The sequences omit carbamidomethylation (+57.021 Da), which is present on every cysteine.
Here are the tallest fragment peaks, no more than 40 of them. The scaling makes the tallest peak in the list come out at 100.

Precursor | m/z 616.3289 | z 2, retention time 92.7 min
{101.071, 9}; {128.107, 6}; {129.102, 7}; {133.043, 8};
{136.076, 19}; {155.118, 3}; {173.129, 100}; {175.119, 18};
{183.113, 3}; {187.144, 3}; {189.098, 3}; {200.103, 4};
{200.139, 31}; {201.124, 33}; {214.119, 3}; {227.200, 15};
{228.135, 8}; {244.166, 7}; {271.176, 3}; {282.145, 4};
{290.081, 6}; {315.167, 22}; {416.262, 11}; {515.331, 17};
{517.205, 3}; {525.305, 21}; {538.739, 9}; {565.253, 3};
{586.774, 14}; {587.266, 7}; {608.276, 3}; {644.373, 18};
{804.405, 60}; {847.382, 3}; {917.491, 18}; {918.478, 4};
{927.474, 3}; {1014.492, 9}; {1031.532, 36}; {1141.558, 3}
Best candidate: TVNICEVGAIR
ID confidence: almost certain
Mods: only the fixed ones
Calculated mass: 1230.6391 Da
Bond coverage: 7 of 10
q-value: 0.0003
Order not fixed by the main ion series: T1-V2, G8-I10
Annotated peaks: 133.043: C(cam) immonium, 173.129: a2, 175.119: y1, 183.113: b2-H2O, 200.139: internal-NI-CO, 201.124: b2, 214.119: internal-VN, 228.135: internal-NI, 271.176: y2-NH3, 290.081: internal-CE, 315.167: b3, 416.262: y4, 515.331: y5, 644.373: y6, 804.405: y7, 917.491: y8, 1031.532: y9

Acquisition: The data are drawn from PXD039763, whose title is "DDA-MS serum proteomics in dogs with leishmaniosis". The sample is from Canis lupus familiaris. Recorded for this sample: material: serum; extract: SCX elution 100 mM NH4HCO3. Proteolysis was carried out with trypsin. Instrument: Q Exactive.